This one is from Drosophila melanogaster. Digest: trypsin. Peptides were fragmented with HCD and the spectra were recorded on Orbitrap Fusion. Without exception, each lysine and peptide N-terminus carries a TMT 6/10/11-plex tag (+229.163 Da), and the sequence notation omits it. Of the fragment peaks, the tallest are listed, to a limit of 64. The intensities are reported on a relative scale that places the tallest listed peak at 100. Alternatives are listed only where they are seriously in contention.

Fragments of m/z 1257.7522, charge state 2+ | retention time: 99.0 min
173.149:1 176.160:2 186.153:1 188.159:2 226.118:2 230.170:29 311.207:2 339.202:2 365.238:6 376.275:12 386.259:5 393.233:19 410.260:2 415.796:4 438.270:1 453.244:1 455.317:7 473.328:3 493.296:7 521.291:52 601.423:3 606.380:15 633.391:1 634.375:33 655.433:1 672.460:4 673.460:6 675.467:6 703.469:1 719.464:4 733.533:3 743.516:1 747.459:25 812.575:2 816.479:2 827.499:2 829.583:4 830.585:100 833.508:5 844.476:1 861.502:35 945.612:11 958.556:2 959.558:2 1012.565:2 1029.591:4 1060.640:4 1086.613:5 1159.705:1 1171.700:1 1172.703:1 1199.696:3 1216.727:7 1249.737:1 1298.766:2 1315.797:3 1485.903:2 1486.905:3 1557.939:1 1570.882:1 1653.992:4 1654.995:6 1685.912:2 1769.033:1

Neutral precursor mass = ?
Take the m/z, subtract 1.00728, multiply what remains by 2, and you get 2513.490 Da.

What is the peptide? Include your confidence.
{"YQILNPAGIVGVDDPKK": "99%"}

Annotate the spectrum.
| m/z | ion |
|---|---|
| 376.275 | y1 |
| 733.533 | y2 |
| 830.585 | y3 |
| 945.612 | y4 |
| 1060.640 | y5 |
| 1159.705 | y6 |
| 1216.727 | y7 |
| 1315.797 | y8 |
| 1485.903 | y10 |
| 1653.992 | y12 |
| 827.499 | y12(2+) |
| 393.233 | b1 |
| 521.291 | b2 |
| 634.375 | b3 |
| 747.459 | b4 |
| 861.502 | b5 |
| 958.556 | b6 |
| 1029.591 | b7 |
| 1086.613 | b8 |
| 1199.696 | b9 |
| 1298.766 | b10 |
| 812.575 | y3-18 |
| 844.476 | b5-17 |
| 1012.565 | b7-17 |
| 365.238 | a1 |
| 493.296 | a2 |
| 606.380 | a3 |
| 719.464 | a4 |
| 833.508 | a5 |
| 1171.700 | a9 |
| 226.118 | internal PAG |
| 339.202 | internal PAGI |
| 438.270 | internal ILNP |
| 455.317 | internal PK |
| 230.170 | cleaved tag |
| 959.558 | b6 M+1 |
| 1172.703 | a9 M+1 |
| 1486.905 | y10 M+1 |
| 1654.995 | y12 M+1 |

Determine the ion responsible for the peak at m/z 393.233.
At m/z 393.233: b1, corresponding to the first residue (Y), charge 1+.

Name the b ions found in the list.
b1, b2, b3, b4, b5, b6, b7, b8, b9 and b10.

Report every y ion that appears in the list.
y1, y2, y3, y4, y5, y6, y7, y8, y10 and y12.

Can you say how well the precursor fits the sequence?
Theoretical m/z 1257.7486; mass error +2.9 ppm.